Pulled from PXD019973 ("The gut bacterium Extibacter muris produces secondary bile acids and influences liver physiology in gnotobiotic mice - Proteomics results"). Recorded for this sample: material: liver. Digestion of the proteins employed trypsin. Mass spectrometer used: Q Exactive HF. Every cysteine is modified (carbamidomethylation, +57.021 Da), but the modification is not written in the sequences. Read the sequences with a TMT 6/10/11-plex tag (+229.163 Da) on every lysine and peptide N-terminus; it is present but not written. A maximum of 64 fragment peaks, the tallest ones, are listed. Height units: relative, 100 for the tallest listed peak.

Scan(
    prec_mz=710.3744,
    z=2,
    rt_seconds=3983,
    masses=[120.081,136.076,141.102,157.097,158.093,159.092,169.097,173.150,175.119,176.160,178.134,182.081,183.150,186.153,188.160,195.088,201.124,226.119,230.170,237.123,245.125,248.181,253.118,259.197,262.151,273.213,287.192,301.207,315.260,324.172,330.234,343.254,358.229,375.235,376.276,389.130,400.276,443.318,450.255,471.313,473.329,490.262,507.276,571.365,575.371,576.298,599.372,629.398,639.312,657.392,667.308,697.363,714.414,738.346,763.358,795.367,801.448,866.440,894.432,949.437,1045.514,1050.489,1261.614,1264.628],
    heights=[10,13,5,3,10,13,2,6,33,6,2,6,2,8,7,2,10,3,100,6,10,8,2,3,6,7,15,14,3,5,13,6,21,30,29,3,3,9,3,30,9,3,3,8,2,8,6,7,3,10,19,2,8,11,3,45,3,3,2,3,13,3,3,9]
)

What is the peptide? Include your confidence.
GALWGSEDISR (confident, 99%)

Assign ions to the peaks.
y1 (175.12), y2 (262.15), y3 (375.24), y4 (490.26), y7 (763.36), y8 (949.44), b1 (287.19), b2 (358.23), b3 (471.31), b4 (657.39), b5 (714.41), b6 (801.45), b8 (1045.51), y1-NH3 (158.09), y2-NH3 (245.13), a1 (259.20), a2 (330.23), a3 (443.32), a4 (629.40), internal GSED (389.13), imm(W) (159.09), tag ion (230.17)

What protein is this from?
Aspartate dehydrogenase domain-containing protein (Aspdh, Q9DCQ2), residues 130 to 140.